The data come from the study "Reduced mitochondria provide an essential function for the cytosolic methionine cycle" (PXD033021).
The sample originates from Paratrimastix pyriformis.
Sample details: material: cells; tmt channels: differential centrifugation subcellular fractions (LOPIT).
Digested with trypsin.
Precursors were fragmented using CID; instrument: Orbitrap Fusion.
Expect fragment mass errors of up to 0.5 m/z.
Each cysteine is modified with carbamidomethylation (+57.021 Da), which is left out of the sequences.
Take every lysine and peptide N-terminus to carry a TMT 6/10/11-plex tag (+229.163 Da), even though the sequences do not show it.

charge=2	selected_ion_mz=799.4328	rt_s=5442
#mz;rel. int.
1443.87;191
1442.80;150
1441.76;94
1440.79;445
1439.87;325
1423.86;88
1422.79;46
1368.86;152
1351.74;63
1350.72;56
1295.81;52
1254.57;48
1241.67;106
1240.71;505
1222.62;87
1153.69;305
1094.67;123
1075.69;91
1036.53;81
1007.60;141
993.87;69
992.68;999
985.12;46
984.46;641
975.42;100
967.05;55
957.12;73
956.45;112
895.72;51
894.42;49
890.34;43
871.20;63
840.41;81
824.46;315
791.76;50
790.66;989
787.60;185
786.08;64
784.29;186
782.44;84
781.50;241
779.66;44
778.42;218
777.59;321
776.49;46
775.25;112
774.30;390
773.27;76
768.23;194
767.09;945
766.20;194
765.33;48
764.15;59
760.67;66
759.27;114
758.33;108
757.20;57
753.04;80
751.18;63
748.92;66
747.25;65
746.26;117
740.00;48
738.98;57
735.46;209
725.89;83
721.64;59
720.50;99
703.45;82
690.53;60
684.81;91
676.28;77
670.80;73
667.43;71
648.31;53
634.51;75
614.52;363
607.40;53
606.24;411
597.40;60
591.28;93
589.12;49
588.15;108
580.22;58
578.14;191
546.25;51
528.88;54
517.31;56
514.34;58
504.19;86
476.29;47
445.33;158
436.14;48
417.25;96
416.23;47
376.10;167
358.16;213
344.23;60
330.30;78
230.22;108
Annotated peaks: nothing assigned
Top hit: no peptide assigned
Precursor neutral mass: 1596.851 Da